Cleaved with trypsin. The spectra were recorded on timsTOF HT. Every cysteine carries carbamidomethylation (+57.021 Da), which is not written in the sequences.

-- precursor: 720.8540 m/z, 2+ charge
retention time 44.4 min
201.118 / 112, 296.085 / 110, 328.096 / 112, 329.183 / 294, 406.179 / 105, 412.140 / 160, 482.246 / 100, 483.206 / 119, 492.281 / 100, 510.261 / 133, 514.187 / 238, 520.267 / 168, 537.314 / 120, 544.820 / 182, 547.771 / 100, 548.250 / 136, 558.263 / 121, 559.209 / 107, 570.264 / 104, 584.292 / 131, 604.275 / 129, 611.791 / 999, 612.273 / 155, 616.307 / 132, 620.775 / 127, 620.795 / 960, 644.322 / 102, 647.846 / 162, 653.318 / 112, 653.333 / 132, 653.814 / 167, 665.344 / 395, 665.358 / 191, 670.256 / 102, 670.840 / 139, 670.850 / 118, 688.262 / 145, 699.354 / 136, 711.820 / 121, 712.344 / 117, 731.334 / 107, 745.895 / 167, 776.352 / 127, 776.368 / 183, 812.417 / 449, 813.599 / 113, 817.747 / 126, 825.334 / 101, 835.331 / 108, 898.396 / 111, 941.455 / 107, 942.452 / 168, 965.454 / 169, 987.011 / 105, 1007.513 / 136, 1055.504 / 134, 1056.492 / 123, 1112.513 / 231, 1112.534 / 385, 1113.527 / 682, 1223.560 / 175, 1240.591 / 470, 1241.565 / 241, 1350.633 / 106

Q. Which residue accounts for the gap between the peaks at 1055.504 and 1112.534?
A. Between the peaks lies a gap of 57.030, matching glycine (G), for which the residue mass is 57.021.

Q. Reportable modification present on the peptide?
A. Nope.

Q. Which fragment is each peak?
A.
* 665.344 = y5
* 812.417 = y6 +F
* 941.455 = y7 +E
* 1055.504 = y8 +N
* 1112.534 = y9 +G
* 1240.591 = y10 +Q
* 620.795 = y10²⁺
* 329.183 = b3 +TVQ
* 776.352 = b7
* 547.771 = y9-H2O²⁺
* 548.250 = y9-NH3²⁺
* 1223.560 = y10-NH3
* 611.791 = y10-H2O²⁺
* 612.273 = b6-NH3
* 712.344 = parent-NH3²⁺

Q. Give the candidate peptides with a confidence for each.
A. TVQGNEFEFEIK (0.99)

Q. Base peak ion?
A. The annotation at m/z 611.791 is y10-H2O²⁺, which stands for the last 10 residues (QGNEFEFEIK), charge 2+ after loss of water.

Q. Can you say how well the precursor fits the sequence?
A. Error +0.1 ppm vs. calculated m/z 720.8539.